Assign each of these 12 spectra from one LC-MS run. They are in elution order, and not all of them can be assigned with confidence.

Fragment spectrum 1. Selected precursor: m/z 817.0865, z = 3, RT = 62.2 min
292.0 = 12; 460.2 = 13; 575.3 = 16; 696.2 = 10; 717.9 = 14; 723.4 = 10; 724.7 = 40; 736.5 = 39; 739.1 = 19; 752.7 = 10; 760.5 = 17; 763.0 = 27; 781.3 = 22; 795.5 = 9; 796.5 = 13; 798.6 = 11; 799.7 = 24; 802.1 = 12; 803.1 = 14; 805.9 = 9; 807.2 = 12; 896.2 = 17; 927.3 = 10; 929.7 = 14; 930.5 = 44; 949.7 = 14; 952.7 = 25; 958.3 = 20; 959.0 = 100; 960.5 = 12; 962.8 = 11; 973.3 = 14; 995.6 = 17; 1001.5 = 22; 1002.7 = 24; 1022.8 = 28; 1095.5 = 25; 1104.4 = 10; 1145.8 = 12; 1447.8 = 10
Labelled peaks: 292.0: b3 | 460.2: y4 | 575.3: y5 | 724.7: y12++ | 739.1: y19+++ | 763.0: y20+++ | 781.3: y13++ | 959.0: y16++ | 995.6: b17++ | 1001.5: b9 | 1022.8: y17++
Putative IDs:
1. YAGLKPEELPTC[Carbamidomethyl]ESLK[Carboxymethyl]DTIAR: 35%

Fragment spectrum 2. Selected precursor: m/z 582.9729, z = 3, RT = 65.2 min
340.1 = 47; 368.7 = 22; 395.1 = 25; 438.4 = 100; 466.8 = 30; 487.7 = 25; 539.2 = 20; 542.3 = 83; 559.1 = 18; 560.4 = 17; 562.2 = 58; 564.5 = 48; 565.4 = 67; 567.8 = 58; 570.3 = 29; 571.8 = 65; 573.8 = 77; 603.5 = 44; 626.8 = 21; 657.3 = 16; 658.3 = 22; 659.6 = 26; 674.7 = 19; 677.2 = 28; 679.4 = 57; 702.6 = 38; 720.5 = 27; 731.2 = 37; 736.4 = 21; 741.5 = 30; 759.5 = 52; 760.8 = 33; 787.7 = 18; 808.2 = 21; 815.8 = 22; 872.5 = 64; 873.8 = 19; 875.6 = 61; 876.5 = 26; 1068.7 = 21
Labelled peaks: 438.4: y7++ | 542.3: y4 | 603.5: b10++ | 658.3: b5 | 677.2: b11++ | 679.4: y5 | 741.5: b6-H2O | 759.5: b6 | 872.5: b7 | 875.6: y7 | 876.5: y7 M+1 | 1068.7: b9
Putative IDs:
1. [Carbamidomethyl]-ARPEFTLPVHFYGR: 40%
2. ARPE[Carbamidomethyl]FTLPVHFYGR: 30%
Positional isomers that this scan does not fully resolve.

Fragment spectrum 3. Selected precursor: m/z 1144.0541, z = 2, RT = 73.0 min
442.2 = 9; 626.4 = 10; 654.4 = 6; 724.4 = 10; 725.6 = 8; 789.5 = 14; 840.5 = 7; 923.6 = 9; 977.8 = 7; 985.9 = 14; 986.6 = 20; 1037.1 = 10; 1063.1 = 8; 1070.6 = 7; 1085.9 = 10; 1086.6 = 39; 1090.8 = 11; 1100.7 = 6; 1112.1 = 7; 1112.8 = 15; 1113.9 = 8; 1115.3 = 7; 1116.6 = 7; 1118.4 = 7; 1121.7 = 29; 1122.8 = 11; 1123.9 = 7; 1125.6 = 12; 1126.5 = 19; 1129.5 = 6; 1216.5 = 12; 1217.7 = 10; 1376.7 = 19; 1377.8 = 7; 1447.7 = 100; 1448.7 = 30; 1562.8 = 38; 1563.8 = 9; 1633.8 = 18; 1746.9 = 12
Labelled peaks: 442.2: b5 | 626.4: a7 | 654.4: b7 | 724.4: y12++ | 789.5: y6 | 840.5: b9 | 923.6: y16++ | 1037.1: y19++ | 1086.6: y20++ | 1100.7: a12 | 1216.5: y10 | 1217.7: y10 M+1 | 1376.7: y11 | 1377.8: y11 M+1 | 1447.7: y12 | 1448.7: y12 M+1 | 1562.8: y13 | 1563.8: y13 M+1 | 1633.8: y14 | 1746.9: y15
Putative IDs:
1. DVGGIVLAN[Deamidated]AC[Carbamidomethyl]GPC[Carbamidomethyl]IGQWDRK: 98%
Modified residues: deamidation on N9, carbamidomethylation on C11 and carbamidomethylation on C14
Explained intensity: 63%
Protein match: Aconitate hydratase, mitochondrial (Aco2, Q99KI0)

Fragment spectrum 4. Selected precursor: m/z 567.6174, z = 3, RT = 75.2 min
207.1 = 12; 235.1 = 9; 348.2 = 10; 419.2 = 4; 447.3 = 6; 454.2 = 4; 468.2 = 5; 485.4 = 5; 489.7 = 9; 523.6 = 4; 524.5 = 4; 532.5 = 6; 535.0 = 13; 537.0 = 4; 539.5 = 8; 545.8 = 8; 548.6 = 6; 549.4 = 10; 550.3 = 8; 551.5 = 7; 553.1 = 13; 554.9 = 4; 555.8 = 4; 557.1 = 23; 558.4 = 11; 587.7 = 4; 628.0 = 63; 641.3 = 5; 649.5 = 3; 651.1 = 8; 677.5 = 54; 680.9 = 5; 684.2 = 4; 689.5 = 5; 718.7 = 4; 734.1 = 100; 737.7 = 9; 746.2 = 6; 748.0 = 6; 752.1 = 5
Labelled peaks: 207.1: a2 | 235.1: b2 | 348.2: b3 | 447.3: b4 | 485.4: y7++ | 489.7: y11+++ | 535.0: y8++ | 553.1: b9++ | 628.0: y9++ | 677.5: y10++ | 734.1: y11++
Putative IDs:
1. SFLVWVNEEDH[Carbamidomethyl]LR: 15%
2. SFLVWVNE[Carbamidomethyl]EDHLR: 10%
3. SFLVWVNEE[Carbamidomethyl]DHLR: 5%
4. SFLVWVNEED[Carbamidomethyl]HLR: 5%
Positional isomers that this scan does not fully resolve.

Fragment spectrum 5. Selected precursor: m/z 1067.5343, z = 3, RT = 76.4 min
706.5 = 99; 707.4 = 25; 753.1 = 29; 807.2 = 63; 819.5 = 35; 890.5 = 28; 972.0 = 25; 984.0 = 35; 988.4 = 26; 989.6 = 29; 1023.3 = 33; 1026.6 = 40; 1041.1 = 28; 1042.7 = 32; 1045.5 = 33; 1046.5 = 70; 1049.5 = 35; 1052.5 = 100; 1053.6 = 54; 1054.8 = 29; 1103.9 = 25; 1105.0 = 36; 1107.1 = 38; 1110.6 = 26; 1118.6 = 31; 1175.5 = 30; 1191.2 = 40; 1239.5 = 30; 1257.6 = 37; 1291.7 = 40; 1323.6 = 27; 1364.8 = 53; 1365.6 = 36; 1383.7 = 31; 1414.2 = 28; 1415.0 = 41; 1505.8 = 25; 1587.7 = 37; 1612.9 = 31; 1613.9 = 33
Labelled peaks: no assignments
Putative IDs: none found

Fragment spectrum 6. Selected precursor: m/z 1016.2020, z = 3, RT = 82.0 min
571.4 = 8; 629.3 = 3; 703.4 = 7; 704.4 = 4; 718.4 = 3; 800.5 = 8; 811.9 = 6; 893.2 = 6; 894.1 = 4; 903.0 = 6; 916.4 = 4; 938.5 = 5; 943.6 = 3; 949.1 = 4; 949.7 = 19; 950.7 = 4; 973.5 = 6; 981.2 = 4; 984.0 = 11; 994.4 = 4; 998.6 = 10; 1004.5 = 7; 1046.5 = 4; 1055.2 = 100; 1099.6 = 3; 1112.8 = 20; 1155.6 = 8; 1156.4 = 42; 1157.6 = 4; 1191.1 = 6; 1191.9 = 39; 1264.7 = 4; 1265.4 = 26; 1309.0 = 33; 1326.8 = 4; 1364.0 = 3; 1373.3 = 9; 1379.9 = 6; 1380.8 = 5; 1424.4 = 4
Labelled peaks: 571.4: y5 | 718.4: b7-H2O | 800.5: y7 | 811.9: y15++ | 938.5: b9 | 949.7: y26+++ | 1055.2: y19++ | 1099.6: y10 | 1112.8: y20++ | 1156.4: y21++ | 1191.9: y22++ | 1265.4: y23++ | 1309.0: y24++ | 1373.3: y25++
Putative IDs:
1. EATESFASDPILYR[Deamidated]PVAVALDTKGPEIR: 25%

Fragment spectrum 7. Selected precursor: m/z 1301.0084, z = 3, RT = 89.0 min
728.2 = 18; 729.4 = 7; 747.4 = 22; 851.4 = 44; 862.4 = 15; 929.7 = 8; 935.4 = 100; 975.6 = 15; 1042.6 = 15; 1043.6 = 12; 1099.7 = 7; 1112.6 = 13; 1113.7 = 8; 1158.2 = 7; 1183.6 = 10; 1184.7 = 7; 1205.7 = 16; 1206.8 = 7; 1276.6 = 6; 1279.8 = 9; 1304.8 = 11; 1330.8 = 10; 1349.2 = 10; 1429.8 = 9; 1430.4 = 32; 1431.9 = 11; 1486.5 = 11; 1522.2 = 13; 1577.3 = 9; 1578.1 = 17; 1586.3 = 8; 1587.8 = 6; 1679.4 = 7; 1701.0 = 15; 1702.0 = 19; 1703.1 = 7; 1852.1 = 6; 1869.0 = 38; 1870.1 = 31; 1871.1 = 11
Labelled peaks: 747.4: y7 | 851.4: y16++ | 862.4: y8 | 935.4: y18++ | 975.6: y9 | 1099.7: y21++ | 1112.6: y10 | 1113.7: y10 M+1 | 1183.6: y11 | 1184.7: y11 M+1 | 1205.7: y23-H2O++ | 1330.8: y12 | 1429.8: y27++ | 1431.9: y13 | 1486.5: y28++ | 1522.2: y29++ | 1578.1: b30++ | 1701.0: y16 | 1702.0: y16 M+1 | 1852.1: y18-NH3 | 1869.0: y18 | 1870.1: y18 M+1
Putative IDs:
1. K[Carboxymethyl]GSITSVQAIYVPADDLTDPAPATTFAHLDATTVLSR: 35%

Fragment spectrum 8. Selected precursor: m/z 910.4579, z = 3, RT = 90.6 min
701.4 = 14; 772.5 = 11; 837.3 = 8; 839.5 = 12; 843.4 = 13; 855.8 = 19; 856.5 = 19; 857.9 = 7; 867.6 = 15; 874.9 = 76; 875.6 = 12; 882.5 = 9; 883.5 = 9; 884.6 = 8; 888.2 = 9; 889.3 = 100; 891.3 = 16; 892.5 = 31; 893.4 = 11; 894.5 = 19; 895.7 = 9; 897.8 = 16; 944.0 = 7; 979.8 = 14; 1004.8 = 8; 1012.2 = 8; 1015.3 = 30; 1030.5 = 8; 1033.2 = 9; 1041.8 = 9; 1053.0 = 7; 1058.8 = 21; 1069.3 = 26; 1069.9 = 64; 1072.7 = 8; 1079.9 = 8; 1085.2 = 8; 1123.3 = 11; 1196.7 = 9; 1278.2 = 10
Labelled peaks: 701.4: y5 | 772.5: y6 | 837.3: b16++ | 843.4: y7 | 857.9: y24+++ | 894.5: b17++ | 944.0: b18++ | 979.8: b19++ | 1015.3: b20++ | 1030.5: y18++ | 1058.8: b21++ | 1123.3: b22++ | 1196.7: b23++ | 1278.2: b24++
Putative IDs:
1. [Carbamidomethyl]-TAIQAAGYPDKVVIGMDVAASEFYR: 25%
2. TAIQAAGYPDK[Carbamidomethyl]VVIGMDVAASEFYR: 5%
3. TAIQAAGYPDKVVIGM[Carbamidomethyl]DVAASEFYR: 5%
Positional isomers that this scan does not fully resolve.

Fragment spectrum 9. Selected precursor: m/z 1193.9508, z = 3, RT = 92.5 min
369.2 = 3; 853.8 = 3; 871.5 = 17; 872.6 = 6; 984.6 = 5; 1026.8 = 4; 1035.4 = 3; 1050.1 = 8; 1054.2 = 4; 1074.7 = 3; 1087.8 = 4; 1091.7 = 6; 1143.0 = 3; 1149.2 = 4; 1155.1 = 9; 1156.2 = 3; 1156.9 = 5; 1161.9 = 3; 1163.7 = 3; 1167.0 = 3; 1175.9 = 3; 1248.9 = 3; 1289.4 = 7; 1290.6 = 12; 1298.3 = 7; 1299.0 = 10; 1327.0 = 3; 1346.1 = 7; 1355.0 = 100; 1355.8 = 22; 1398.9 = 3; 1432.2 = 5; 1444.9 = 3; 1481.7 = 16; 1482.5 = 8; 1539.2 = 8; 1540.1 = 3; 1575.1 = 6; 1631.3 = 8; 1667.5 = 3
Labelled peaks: 871.5: y9 | 872.6: y9 M+1 | 984.6: y10 | 1035.4: b20++ | 1155.1: b34+++ | 1156.9: b22++ | 1299.0: b25++ | 1355.0: b26++ | 1432.2: b28++ | 1481.7: b14-H2O or b29++ | 1539.2: b30++ | 1575.1: b31++
Putative IDs:
1. WN[Deamidated]TEDKVSHVSTGGGASLELLEGKVLPGVDALSNV: 20%
2. WNTEDKVSHVSTGGGASLELLEGKVLPGVDALSNV selected as M+1: 10%

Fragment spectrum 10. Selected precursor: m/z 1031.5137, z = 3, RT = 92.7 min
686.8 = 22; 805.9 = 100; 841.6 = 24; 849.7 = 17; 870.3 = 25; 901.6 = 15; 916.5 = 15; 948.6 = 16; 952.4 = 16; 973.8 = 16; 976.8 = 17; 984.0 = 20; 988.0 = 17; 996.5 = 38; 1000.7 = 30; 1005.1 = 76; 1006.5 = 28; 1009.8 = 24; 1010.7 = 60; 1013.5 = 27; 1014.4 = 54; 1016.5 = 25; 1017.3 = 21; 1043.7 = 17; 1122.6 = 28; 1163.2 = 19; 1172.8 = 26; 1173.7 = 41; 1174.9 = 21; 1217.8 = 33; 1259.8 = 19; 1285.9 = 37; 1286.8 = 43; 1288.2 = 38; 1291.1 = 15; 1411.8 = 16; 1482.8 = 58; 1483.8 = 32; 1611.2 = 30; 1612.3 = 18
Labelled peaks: 686.8: y6 | 805.9: y14++ | 849.7: b8 | 1043.7: y9 | 1172.8: y10 | 1285.9: y11 | 1286.8: b25-H2O++ | 1411.8: b14 | 1482.8: b15 | 1483.8: b15 M+1
Putative IDs:
1. YGKDATNVGDEGGFAPNILENNEALELLK selected as M+1: 25%
2. YGKDATNVGDEGGFAPN[Deamidated]ILENNEALELLK: 25%
3. YGKDATNVGDEGGFAPNILEN[Deamidated]NEALELLK: 15%
4. YGKDATNVGDEGGFAPNILENN[Deamidated]EALELLK: 15%
Protein match: Beta-enolase (Eno3, P21550)

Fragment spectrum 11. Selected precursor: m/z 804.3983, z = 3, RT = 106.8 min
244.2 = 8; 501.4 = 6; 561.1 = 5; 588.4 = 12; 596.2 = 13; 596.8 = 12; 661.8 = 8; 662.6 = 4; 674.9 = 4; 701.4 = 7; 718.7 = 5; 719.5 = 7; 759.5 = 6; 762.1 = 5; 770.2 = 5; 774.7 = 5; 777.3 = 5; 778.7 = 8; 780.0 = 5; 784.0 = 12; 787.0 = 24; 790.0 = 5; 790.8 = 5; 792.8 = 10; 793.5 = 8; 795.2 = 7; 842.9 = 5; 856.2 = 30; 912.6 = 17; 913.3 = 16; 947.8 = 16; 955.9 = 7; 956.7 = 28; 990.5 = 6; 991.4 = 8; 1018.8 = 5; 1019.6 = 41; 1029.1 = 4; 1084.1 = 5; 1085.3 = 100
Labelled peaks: 244.2: y2 | 501.4: y5 | 588.4: y6 | 596.2: b11++ | 661.8: b12++ | 701.4: y7 | 784.0: y14++ | 856.2: b15++ | 912.6: b16++ | 955.9: b17++ | 990.5: b18-H2O++ | 991.4: y18++
Putative IDs:
1. VAMQD[Carbamidomethyl]ATAQM[Oxidation]AMLQFISSGLPK: 20%
2. [Carbamidomethyl]-VAM[Oxidation]QDATAQMAMLQFISSGLPK: 5%
Positional isomers that this scan does not fully resolve.

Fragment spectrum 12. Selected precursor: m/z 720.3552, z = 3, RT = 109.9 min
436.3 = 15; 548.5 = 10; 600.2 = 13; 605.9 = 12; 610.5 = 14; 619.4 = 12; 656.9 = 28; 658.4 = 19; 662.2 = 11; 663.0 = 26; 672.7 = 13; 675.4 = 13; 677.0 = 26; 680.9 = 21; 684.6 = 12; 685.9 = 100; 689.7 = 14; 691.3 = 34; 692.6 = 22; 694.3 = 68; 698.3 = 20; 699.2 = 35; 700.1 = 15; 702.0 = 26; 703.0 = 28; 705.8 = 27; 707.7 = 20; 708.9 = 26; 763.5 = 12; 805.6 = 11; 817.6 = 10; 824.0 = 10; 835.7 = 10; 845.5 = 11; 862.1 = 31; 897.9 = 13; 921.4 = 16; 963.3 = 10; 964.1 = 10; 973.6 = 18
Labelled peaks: 436.3: y4 | 605.9: y12++ | 619.4: b12++ | 663.0: b13++ | 675.4: b6 | 698.3: b14++ | 763.5: y7 | 805.6: b16++ | 862.1: b17++ | 921.4: y9 | 963.3: b19++
Putative IDs:
1. NVVSQFVSSMSASADVLAMSK selected as M+1: 70%

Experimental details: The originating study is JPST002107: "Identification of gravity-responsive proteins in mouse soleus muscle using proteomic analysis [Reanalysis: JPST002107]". Taxon: Mus musculus. Proteomic study of mouse soleus muscle under altered gravity (spaceflight, hypergravity and hindlimb unloading) to find gravity-responsive proteins linked to muscle and bone loss. Muscles from male C57BL/6J mice were analysed against matched controls, and soluble and insoluble protein fractions appear to have been measured separately. The digestion used trypsin. Which instrument and fragmentation? LTQ Orbitrap Elite and CID. The fragment scans are low resolution (about ±0.5 m/z).